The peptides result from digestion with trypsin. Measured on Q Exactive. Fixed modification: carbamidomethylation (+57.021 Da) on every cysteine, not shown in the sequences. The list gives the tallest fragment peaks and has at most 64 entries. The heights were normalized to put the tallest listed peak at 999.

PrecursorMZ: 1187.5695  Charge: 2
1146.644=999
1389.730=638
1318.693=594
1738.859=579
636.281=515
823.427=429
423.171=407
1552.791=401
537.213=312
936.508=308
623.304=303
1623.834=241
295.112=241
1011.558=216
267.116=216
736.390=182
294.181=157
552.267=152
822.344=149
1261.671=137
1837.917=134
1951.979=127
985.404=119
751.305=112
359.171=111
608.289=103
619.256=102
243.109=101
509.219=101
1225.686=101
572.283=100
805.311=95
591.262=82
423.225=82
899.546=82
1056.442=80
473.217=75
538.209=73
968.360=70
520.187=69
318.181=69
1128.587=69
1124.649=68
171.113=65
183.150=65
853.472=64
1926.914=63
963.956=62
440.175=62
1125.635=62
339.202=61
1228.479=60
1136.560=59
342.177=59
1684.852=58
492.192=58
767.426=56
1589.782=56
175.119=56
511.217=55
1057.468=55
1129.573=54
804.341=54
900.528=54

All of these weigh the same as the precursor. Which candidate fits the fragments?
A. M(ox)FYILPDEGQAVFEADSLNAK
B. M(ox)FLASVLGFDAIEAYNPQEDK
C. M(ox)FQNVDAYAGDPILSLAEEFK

Option: C; peptide: M(ox)FQNVDAYAGDPILSLAEEFK. Matching the b and y ions to the spectrum gives 1 for A, 1 for B and 23 for C.

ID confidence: 0.99
Peak identities:
243.109,QN internal
267.116,a2
294.181,y2
295.112,b2
342.177,QNV internal
359.171,b3-CH4SO
423.171,b3
423.225,y3
473.217,b4-CH4SO
509.219,a4
520.187,b4-NH3
537.213,b4
538.209,b4 13C
552.267,y4
572.283,b5-CH4SO
608.289,a5
619.256,b5-NH3
623.304,y5
636.281,b5
736.390,y6
751.305,b6
804.341,b7-H2O
805.311,b7-NH3
822.344,b7
823.427,y7
936.508,y8
985.404,b8
1056.442,b9
1146.644,y10
1261.671,y11
1318.693,y12
1389.730,y13
1552.791,y14
1623.834,y15
1738.859,y16
1837.917,y17